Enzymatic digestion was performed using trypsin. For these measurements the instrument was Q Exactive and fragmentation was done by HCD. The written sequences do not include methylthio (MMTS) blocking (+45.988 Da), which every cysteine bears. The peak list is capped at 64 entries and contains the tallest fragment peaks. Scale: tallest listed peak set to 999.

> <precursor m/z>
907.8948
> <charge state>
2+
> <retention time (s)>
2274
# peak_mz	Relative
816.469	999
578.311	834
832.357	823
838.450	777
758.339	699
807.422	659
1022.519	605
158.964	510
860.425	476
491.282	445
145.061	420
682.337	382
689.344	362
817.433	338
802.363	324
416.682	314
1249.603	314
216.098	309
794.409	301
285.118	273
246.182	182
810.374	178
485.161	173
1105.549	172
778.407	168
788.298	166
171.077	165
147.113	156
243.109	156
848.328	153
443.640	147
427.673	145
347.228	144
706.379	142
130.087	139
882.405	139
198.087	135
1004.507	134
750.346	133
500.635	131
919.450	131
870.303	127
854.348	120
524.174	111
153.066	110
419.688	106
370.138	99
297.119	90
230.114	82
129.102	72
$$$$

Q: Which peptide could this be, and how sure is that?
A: SGANGDGSM[+15.9949]SQTQSGSTVK
Confidence in the match: 99%
Other candidates: nothing close

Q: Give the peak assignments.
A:
- y6+, 578.31
- y8+, 807.42
- y10+, 1022.52
- y5+, 491.28
- b2+, 145.06
- y7-NH3+, 689.34
- y13-CH4SO+, 1249.60
- b3+, 216.10
- y2+, 246.18
- b6-NH3+, 485.16
- y11-CH4SO+, 1105.55
- y1+, 147.11
- int(GAN), 243.11
- y3+, 347.23
- y7+, 706.38
- y1-NH3+, 130.09
- b3-H2O+, 198.09
- y10-H2O+, 1004.51
- b5-NH3+, 370.14
- y1-H2O+, 129.10

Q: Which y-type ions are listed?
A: y1, y2, y3, y5, y6, y7, y8 and y10.

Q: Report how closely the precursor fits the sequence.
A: The calculated value is m/z 907.8947, and the resulting error is +0.1 ppm.

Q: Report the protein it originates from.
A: Protease 1 (P15636, Achromobacter lyticus), residues 293 to 311.